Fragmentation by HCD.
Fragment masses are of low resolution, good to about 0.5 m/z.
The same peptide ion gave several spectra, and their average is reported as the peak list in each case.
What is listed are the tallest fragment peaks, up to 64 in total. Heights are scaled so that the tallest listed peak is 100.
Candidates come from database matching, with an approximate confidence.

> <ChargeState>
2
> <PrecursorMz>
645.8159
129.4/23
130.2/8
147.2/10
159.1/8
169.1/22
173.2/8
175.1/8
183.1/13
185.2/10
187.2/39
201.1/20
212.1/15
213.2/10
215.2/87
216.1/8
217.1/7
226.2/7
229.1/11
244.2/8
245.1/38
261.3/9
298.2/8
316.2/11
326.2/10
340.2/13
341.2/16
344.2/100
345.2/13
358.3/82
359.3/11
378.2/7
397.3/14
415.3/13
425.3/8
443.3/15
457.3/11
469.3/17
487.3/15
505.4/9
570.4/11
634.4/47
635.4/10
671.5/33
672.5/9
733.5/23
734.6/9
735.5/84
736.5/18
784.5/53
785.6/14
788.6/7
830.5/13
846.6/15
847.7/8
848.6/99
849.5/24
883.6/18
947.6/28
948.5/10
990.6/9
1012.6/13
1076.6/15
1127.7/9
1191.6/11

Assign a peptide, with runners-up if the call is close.
VDEVLTM[+15.9949]EPNK
How sure: 0.99

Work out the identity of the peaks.
147.2 is y1, 261.3 is y2, 358.3 is y3, 487.3 is y4, 634.4 is y5, 735.5 is y6, 848.6 is y7, 947.6 is y8, 1076.6 is y9, 1191.6 is y10, 215.2 is b2, 344.2 is b3, 443.3 is b4, 244.2 is y2-NH3, 340.2 is y3-H2O, 341.2 is y3-NH3, 469.3 is y4-H2O, 830.5 is y7-H2O, 326.2 is b3-H2O, 425.3 is b4-H2O, 1012.6 is b9-H2O, 1127.7 is b10-NH3, 187.2 is a2, 316.2 is a3, 415.3 is a4, 359.3 is y3 isotope, 635.4 is y5 isotope, 736.5 is y6 isotope, 849.5 is y7 isotope, 948.5 is y8 isotope

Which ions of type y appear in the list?
y1, y2, y3, y4, y5, y6, y7, y8, y9 and y10.